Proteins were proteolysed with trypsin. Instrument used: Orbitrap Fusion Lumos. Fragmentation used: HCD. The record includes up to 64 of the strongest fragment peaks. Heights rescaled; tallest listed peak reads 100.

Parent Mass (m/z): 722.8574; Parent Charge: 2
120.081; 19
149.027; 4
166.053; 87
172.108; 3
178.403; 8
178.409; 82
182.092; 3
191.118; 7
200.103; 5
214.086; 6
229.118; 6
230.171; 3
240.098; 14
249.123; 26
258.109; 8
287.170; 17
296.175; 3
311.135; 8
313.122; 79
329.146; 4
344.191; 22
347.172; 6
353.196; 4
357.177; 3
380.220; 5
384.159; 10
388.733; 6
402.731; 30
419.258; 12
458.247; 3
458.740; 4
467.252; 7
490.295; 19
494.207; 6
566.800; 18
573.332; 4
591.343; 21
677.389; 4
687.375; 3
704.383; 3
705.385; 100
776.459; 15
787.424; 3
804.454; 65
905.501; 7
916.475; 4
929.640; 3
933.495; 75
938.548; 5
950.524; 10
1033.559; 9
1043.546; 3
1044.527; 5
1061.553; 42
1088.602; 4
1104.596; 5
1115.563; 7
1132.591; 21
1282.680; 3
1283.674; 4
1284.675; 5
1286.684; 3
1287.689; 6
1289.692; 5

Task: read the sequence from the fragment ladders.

The precursor appears at m/z 722.8574 with charge 2+; its neutral mass is 1443.700 Da.

From a start of water plus a proton (19.018), the y ions read from the C-terminal end:
y1 166.053: +147.035 = M(+15.99)
y2 313.122: +147.069 = F
y3 384.159: +71.037 = A
From the last y ion to the intact peptide (MH+): 1060.55 = residues left unassigned

Reading from the N-terminal end, the b series starts at a proton (1.007):
b1 419.258: +418.251 = N with the terminal +304.21
b2 490.295: +71.037 = A
b3 591.343: +101.048 = T
b4 705.385: +114.042 = N
b5 804.454: +99.069 = V
b6 933.495: +129.041 = E
b7 1061.553: +128.058 = Q
b8 1132.591: +71.038 = A
The last b ion falls 294.11 short of MH+ minus water, which corresponds to a gap (could be F + M(+15.99), or M + Y, in either order)

The peptide matched here is (tmtpro)-NATNVEQAFM(ox); its mass is calculated as 1443.699 Da.

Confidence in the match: secure, 99%
Fragment annotation: 705.385 [b4] | 166.053 [y1] | 313.122 [y2] | 933.495 [b6] | 804.454 [b5] | 1061.553 [b7] | 249.123 [y2-CH4SO] | 591.343 [b3] | 1132.591 [b8] | 490.295 [b2] | 120.081 [imm(F)] | 776.459 [a5] | 240.098 [EQ-H2O internal] | 419.258 [b1] | 384.159 [y3] | 1033.559 [a7] | 311.135 [EQA-H2O internal] | 258.109 [EQ internal] | 905.501 [a6] | 1115.563 [b8-NH3] | 229.118 [VE internal] | 494.207 [y4-H2O] | 347.172 [QAF internal] | 1104.596 [a8] | 200.103 [QA internal] | 1044.527 [b7-NH3] | 677.389 [a4] | 329.146 [EQA internal] | 916.475 [b6-NH3] | 573.332 [b3-H2O] | 687.375 [b4-H2O] | 357.177 [VEQ internal] | 172.108 [QA-CO internal] | 787.424 [b5-NH3] | 1043.546 [b7-H2O]